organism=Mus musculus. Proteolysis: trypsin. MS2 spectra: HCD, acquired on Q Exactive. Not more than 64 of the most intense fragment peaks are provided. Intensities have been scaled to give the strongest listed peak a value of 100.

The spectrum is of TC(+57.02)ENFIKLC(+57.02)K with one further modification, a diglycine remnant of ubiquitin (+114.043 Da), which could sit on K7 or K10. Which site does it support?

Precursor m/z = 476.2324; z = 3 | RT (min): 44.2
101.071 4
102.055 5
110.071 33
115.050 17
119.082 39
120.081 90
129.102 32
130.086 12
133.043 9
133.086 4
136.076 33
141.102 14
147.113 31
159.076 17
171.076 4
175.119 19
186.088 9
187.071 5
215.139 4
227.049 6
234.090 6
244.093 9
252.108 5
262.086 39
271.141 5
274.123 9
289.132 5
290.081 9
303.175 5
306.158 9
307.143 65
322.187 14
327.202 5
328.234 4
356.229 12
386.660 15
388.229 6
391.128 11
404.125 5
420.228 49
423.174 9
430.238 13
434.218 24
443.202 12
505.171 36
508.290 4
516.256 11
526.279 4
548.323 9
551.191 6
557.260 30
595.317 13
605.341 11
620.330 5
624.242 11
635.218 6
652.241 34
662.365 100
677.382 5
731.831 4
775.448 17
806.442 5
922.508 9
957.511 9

K7 accounts for y1 at 147.113, y2 at 307.143 and y3 at 420.228, which K10 cannot do. The location is K7: TC(+57.02)ENFIK(+114.04)LC(+57.02)K.

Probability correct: 99%
Fragment annotation: imm. E = 102.055, imm. F = 120.081, y1-H2O = 129.102, y1-NH3 = 130.086, imm. C(cam) = 133.043, y1 = 147.113, a2 = 234.090, EN internal = 244.093, b2 = 262.086, LC(+57.02) internal = 274.123, y2-H2O = 289.132, C(+57.02)E internal = 290.081, y2 = 307.143, IK(+114.04)-CO internal = 328.234, IK(+114.04) internal = 356.229, y5^2+ = 388.229, b3 = 391.128, C(+57.02)EN internal = 404.125, y3 = 420.228, b4 = 505.171, K(+114.04)LC(+57.02) internal = 516.256, C(+57.02)ENF internal = 551.191, a5 = 624.242, b5-NH3 = 635.218, b5 = 652.241, y4 = 662.365, y5 = 775.448